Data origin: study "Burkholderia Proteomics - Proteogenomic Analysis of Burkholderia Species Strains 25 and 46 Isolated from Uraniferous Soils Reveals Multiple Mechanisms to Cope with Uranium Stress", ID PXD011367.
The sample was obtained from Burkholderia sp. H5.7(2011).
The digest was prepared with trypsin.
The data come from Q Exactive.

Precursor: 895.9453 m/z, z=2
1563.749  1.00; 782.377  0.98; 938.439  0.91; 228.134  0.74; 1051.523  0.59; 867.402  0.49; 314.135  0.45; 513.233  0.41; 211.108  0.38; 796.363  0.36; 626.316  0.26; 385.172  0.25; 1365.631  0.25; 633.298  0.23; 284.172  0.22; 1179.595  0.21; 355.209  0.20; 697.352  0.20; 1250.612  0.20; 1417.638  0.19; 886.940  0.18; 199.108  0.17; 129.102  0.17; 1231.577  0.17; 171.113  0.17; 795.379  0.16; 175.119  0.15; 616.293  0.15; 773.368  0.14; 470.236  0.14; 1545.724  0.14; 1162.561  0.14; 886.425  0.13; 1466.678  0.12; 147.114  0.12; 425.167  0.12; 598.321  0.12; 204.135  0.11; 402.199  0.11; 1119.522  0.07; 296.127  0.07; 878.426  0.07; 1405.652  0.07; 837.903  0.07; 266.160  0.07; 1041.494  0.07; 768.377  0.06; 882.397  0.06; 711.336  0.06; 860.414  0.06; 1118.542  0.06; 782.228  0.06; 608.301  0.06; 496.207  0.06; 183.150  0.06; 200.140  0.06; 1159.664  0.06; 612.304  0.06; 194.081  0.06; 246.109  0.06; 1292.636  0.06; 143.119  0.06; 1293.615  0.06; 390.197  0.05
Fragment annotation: 147.114 (y1 +K), 284.172 (y2 +H), 355.209 (y3 +A), 470.236 (y4 +D), 633.298 (y5 +Y), 796.363 (y6 +Y), 867.402 (y7 +A), 938.439 (y8 +A), 1051.523 (y9 +L), 1250.612 (y11 +AQ), 1365.631 (y12 +D), 1466.678 (y13 +T), 1563.749 (y14 +P), 782.377 (y14 2+), 228.134 (b2 +VQ), 612.304 (b6), 129.102 (y1-H2O), 266.160 (y2-H2O), 1162.561 (y10-NH3), 1545.724 (y14-H2O), 773.368 (y14-H2O 2+), 211.108 (b2-NH3), 200.140 (a2), 886.940 (p-H2O 2+), 171.113 (PT-CO internal), 199.108 (PT internal), 296.127 (PTD-H2O internal), 314.135 (PTD internal), 385.172 (PTDA internal), 513.233 (PTDAQ internal), 626.316 (PTDAQL internal)
Ranked matches:
* VQPTDAQLAAYYDAHK, near certain
Modified residues: none; Elemental formula: C80H119N21O26; Calculated monoisotopic mass: 1789.8635 Da; Precursor error: +7.0 ppm; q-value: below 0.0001; Order not fixed by the main ion series: V1-Q2